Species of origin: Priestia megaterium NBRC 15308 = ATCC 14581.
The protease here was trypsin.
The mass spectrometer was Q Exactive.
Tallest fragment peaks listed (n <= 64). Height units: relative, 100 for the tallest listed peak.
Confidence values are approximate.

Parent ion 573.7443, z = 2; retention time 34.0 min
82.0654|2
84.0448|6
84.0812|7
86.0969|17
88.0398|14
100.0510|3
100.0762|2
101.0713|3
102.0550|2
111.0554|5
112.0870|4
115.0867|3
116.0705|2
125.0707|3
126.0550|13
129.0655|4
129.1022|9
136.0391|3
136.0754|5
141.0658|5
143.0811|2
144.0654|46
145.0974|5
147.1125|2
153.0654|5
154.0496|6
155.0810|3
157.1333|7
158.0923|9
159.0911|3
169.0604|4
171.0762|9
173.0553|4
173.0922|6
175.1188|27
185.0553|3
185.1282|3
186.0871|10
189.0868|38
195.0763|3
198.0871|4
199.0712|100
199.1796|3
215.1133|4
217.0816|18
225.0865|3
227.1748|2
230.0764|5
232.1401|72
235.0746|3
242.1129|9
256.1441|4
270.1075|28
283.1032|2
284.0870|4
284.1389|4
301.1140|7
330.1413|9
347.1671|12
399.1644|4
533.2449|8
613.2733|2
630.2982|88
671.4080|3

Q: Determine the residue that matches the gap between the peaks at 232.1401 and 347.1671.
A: Here the gap is 115.0270, a match for aspartate (D) with its residue mass of 115.0269.

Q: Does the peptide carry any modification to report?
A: Negative.

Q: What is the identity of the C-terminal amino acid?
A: Arginine (R).

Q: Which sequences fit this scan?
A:
* DTANDPWDGR (confidence 99%)

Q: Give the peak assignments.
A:
199.07 → b2-H2O
630.30 → y5
232.14 → y2
189.09 → a2
270.11 → b3-H2O
175.12 → y1
217.08 → b2
88.04 → a1
347.17 → y3
186.09 → int(AN)
158.09 → y1-NH3
330.14 → y3-NH3
533.24 → y4
301.11 → int(AND)
173.09 → int(TA)
230.08 → int(ND)
145.10 → int(TA-CO)
173.06 → int(DG)
284.14 → int(PW)
399.16 → int(DPW)
112.09 → imm R-NH3
256.14 → int(PW-CO)
215.11 → y2-NH3
155.08 → int(TA-H2O)
159.09 → imm W
613.27 → y5-NH3

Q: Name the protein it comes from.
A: Quinol oxidase subunit 1 (qoxB, A0A0B6AC39), residues 521 to 530.